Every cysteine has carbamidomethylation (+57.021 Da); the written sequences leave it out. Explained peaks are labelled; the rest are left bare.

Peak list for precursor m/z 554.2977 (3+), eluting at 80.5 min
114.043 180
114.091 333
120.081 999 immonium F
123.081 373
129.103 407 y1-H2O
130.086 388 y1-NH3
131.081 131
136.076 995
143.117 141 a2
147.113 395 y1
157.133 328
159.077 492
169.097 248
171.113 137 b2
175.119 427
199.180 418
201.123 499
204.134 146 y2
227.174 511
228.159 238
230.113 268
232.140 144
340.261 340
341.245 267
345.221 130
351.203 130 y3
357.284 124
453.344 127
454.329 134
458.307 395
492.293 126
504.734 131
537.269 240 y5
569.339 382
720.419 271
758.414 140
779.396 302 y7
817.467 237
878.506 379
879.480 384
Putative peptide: VAIETTVPALEGEFGK - 0.90
Monoisotopic mass: 1659.8720 Da
Mass error: -0.4 ppm
Intensity explained: 26%
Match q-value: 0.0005
Protein: pyruvate, phosphate dikinase (PTTT1_LOCUS15500, A0A8J9X186)
Protein's organism: Phaeodactylum tricornutum
Precursor neutral mass: 1659.871 Da

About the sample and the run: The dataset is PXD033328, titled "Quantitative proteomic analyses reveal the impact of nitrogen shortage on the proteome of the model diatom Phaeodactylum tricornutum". The sample originates from Phaeodactylum tricornutum. Conditions of this sample: strain: Pt1 CCMP2561; material: cells; time: 7 days. Digestion: trypsin. Setup: Q Exactive HF, HCD.